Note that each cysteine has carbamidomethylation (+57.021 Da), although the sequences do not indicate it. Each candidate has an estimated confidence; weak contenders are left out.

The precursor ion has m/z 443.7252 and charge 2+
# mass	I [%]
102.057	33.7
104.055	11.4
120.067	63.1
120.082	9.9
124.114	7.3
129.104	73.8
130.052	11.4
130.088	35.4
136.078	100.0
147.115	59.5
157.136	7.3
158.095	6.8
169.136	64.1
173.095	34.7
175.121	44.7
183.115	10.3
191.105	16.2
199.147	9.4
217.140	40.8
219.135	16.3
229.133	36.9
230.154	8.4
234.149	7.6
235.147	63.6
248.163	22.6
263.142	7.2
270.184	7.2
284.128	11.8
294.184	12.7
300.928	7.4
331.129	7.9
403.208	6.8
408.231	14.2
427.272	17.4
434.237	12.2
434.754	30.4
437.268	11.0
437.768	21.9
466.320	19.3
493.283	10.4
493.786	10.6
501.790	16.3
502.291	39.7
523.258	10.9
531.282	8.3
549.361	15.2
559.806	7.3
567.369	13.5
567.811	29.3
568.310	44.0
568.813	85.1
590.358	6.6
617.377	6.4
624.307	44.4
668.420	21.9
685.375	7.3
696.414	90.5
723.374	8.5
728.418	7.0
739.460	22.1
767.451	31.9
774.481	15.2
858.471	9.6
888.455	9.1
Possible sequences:
1. YVTDNFK	99%
Calculated monoisotopic mass: 885.4232 Da; Mass error: +14.2 ppm; Explained intensity: 29%; Bonds covered: 6 of 6; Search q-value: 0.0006; Organism: Carnobacterium maltaromaticum
Marked peaks: {"136.078": "imm(Y)", "129.104": "y1-H2O", "235.147": "a2", "147.115": "y1", "624.307": "y5", "130.088": "y1-NH3", "408.231": "y3", "294.184": "y2", "523.258": "y4", "120.082": "imm(F)", "723.374": "y6", "331.129": "internal TDN", "263.142": "b2"}

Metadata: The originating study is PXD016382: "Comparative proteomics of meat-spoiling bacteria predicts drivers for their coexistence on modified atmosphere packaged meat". Sample conditions: material: bacterial cells; medium: meat simulation medium; time: exponential growth phase. Digestion: trypsin. Run on Q Exactive HF-X, fragmented with HCD.